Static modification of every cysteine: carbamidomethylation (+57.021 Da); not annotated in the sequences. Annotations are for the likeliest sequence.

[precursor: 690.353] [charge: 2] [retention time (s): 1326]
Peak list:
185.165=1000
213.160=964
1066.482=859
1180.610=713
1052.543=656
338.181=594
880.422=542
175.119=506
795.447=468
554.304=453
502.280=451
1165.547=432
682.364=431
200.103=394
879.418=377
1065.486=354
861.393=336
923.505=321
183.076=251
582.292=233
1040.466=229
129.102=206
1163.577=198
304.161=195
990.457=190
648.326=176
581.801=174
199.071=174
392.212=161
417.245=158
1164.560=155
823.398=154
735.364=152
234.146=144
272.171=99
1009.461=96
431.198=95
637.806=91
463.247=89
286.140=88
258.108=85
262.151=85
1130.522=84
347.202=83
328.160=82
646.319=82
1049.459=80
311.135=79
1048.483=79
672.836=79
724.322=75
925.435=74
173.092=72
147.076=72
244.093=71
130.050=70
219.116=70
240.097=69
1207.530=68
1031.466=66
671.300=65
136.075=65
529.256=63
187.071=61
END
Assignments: 175.12 y1, 304.16 y2, 417.25 y3, 554.30 y4, 682.36 y5, 795.45 y6, 923.51 y7, 1052.54 y8, 1180.61 y9, 200.10 b2, 328.16 b3, 1163.58 y9-NH3, 581.80 y9-H2O²⁺, 582.29 y9-NH3²⁺, 646.32 y10-NH3²⁺, 183.08 b2-NH3, 311.14 b3-NH3
Match: AQQEQLQHLER (99%)
Monoisotopic mass: 1378.6953 Da | Explained intensity: 36% | Cleavages seen: 9 of 10 | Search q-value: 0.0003 | Order not shown by the fragments: A1-Q2

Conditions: The digesting enzyme was trypsin. Tandem mass spectra were obtained on Q Exactive Plus by means of HCD fragmentation.